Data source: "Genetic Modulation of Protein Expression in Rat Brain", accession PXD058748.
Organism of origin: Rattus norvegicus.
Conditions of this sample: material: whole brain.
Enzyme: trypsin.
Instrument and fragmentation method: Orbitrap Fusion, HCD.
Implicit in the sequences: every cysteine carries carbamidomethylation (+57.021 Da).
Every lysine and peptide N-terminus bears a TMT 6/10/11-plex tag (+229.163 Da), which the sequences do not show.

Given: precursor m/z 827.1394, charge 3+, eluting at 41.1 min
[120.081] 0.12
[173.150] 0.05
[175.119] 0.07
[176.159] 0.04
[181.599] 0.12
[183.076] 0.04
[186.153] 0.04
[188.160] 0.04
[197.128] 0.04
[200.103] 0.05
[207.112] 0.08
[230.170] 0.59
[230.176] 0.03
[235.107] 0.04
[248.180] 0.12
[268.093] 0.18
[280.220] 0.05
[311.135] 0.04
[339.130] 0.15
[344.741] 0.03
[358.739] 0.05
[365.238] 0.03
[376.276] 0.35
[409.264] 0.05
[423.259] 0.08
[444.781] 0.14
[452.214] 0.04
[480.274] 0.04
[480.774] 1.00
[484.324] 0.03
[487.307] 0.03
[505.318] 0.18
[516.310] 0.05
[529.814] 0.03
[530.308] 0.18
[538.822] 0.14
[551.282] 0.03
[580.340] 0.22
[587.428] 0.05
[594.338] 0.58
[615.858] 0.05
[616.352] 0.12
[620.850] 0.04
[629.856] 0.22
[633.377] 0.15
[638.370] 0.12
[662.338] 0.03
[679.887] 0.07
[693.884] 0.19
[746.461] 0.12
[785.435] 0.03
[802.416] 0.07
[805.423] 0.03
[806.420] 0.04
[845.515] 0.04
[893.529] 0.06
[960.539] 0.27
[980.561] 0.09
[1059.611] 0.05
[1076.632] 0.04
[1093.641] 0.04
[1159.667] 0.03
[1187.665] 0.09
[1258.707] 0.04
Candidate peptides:
1) KEEDVQAQISFLQEK (high)
Modified residues: only the fixed ones
Formula: C102[13C]12H186N23[15N]3O34
Calculated monoisotopic mass: 2478.3938 Da
Error: +1.0 ppm
Measured neutral mass: 2478.396 Da
Residues whose order the peaks leave open: none
Fragment assignments:
376.276 → y1
505.318 → y2
633.377 → y3
746.461 → y4
893.529 → y5
980.561 → y6
1093.641 → y7
587.428 → b1
358.739 → b2²⁺
845.515 → b3
423.259 → b3²⁺
960.539 → b4
480.774 → b4²⁺
1059.611 → b5
530.308 → b5²⁺
1187.665 → b6
594.338 → b6²⁺
1258.707 → b7
629.856 → b7²⁺
693.884 → b8²⁺
487.307 → y2-H2O
616.352 → y3-NH3
620.850 → b7-H2O²⁺
785.435 → b10-NH3²⁺
1159.667 → a6
200.103 → int QA
207.112 → int SF-CO
235.107 → int SF
120.081 → immonium F
230.170 → tag ion